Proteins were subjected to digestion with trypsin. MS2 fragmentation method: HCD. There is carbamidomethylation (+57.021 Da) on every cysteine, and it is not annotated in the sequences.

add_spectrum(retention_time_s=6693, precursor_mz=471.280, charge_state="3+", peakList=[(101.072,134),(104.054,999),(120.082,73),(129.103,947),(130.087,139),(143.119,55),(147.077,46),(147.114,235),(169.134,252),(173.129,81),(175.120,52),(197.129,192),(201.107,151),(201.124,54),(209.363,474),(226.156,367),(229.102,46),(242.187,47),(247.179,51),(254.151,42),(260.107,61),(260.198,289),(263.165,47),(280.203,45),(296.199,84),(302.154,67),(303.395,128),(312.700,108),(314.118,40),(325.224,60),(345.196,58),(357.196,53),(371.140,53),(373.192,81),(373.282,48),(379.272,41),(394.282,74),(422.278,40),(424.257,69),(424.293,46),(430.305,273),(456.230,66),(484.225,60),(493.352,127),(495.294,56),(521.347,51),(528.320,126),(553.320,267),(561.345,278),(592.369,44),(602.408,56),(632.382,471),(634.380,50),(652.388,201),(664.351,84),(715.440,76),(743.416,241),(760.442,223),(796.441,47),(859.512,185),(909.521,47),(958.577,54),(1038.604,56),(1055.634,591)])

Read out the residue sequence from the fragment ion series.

The precursor appears at m/z 471.280 with charge 3+; its neutral mass is 1410.818 Da.

Take water plus a proton (19.018) as the start and read the y series from the C-terminus:
y1 147.114: +128.096 = K
y2 260.198: +113.084 = L/I
y3 373.282: +113.084 = L/I
y4 430.305: +57.023 = G
y5 561.345: +131.040 = M
y6 632.382: +71.037 = A
y7 760.442: +128.060 = Q
y8 859.512: +99.070 = V
y9 958.577: +99.065 = V
y10 1055.634: +97.057 = P
What remains between the final y ion and the whole peptide (MH+)? 356.19 = an open gap

The b ladder begins at 1.007 (a proton) and is read from the N-terminus:
b2 229.102: +228.095 = possibly D + L/I, or E + V, or M + P, or N + N (order not shown)
b3 357.196: +128.094 = K
b5 553.320: +196.124 = possibly P + V (order not shown)
b6 652.388: +99.068 = V

What the steps support is [228.095 Da]KPVVQAMGLLK; they leave the rest open. I and L are not distinguished.

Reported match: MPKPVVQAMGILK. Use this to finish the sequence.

- MP: calculated 228.093, observed 228.095
Calculated mass 1410.809 Da; observed 1410.818 Da.

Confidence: 0.99
Annotated peaks: 101.072 is imm. Q | 104.054 is imm. M | 129.103 is y1-H2O | 130.087 is y1-NH3 | 147.114 is y1 | 169.134 is internal PV-CO | 197.129 is internal PV | 201.107 is a2 | 226.156 is internal PK | 229.102 is b2 | 242.187 is y2-H2O | 260.107 is internal AMG | 260.198 is y2 | 296.199 is internal PVV | 302.154 is internal MGI | 325.224 is internal KPV | 357.196 is b3 | 373.192 is internal AMGI | 373.282 is y3 | 422.278 is internal PKPV | 424.257 is internal PVVQ | 424.293 is internal KPVV | 430.305 is y4 | 495.294 is internal PVVQA | 521.347 is internal PKPVV | 528.320 is y10^2 | 553.320 is b5 | 561.345 is y5 | 592.369 is y11^2 | 632.382 is y6 | 634.380 is b6-H2O | 652.388 is b6 | 743.416 is y7-NH3 | 760.442 is y7 | 859.512 is y8 | 958.577 is y9 | 1038.604 is y10-NH3 | 1055.634 is y10